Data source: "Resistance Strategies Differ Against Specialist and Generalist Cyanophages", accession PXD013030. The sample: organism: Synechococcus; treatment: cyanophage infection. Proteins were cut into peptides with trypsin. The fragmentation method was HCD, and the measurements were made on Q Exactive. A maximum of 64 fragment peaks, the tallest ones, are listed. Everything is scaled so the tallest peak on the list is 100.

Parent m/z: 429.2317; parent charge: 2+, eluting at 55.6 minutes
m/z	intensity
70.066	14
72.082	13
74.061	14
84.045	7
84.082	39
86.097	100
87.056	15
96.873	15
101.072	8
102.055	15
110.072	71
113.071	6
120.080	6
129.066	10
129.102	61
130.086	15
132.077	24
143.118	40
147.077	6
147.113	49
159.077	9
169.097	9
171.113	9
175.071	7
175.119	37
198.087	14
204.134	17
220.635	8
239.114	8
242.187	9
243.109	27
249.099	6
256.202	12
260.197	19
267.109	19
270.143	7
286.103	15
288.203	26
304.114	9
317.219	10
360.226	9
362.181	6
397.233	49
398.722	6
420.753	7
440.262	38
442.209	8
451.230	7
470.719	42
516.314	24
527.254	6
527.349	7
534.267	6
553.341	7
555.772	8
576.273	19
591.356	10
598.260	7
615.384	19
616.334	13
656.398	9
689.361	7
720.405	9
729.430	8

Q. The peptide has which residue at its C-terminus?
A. The residue is lysine (K).

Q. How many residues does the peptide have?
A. It contains 7 residues.

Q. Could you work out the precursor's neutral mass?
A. In daltons, 856.449, from (m/z − 1.00728) × 2.

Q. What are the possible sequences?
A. HELAM(+15.99)LK
How sure: secure, 99%

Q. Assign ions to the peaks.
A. 86.10 is Imm-L/I, 110.07 is Imm-H, 129.10 is y1-H2O+, 147.11 is y1+, 397.23 is parent-CH4SO++, 84.08 is Imm-K-NH3, 267.11 is b2+, 260.20 is y2+, 102.06 is Imm-E, 130.09 is y1-NH3+, 591.36 is y5+, 656.40 is y6-CH4SO+, 242.19 is y2-H2O+, 239.11 is a2+, 84.05 is Imm-E-H2O, 451.23 is b4+, 598.26 is b5+, 249.10 is b2-H2O+, 362.18 is b3-H2O+, 534.27 is b5-CH4SO+

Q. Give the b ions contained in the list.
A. b2, b4 and b5.